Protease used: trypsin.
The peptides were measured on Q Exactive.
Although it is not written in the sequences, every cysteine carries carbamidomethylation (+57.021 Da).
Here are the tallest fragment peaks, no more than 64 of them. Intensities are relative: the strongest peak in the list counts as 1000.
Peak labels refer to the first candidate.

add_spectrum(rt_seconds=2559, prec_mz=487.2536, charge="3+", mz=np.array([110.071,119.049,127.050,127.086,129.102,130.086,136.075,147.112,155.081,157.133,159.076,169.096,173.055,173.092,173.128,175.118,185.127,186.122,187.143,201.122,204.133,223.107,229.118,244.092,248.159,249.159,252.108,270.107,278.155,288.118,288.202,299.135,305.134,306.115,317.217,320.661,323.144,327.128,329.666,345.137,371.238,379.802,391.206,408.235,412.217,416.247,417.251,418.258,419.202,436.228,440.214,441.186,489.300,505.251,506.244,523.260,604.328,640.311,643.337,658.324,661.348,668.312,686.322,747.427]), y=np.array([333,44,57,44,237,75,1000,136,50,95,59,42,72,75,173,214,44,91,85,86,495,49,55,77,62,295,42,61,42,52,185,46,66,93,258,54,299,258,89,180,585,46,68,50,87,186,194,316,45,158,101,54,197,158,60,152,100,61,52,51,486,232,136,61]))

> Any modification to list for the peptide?
No reportable modification.

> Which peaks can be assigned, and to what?
136.075,imm Y
204.133,y2
661.348,y7
110.071,imm H
323.144,b3
317.217,y3
129.102,y1-H2O
668.312,b6-H2O
489.300,y5
345.137,int(GDAT)
505.251,b5-H2O
436.228,b4
523.260,b5
686.322,b6
147.112,y1
604.328,y6
306.115,b3-NH3
186.122,y2-H2O
201.122,y4-NH3^2
244.092,int(GDA)
173.092,int(AT)
130.086,y1-NH3
173.055,int(GD)
305.134,b3-H2O
270.107,int(DAT-H2O)
643.337,y7-H2O
288.118,int(DAT)
658.324,a6
408.235,a4
155.081,int(AT-H2O)
419.202,b4-NH3
252.108,int(NH)

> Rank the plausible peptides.
ANHLSYLGDATIGK (prob. 0.99)

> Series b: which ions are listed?
b3, b4, b5 and b6.

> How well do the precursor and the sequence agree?
The deviation from the calculated m/z of 487.2562 is -5.3 ppm.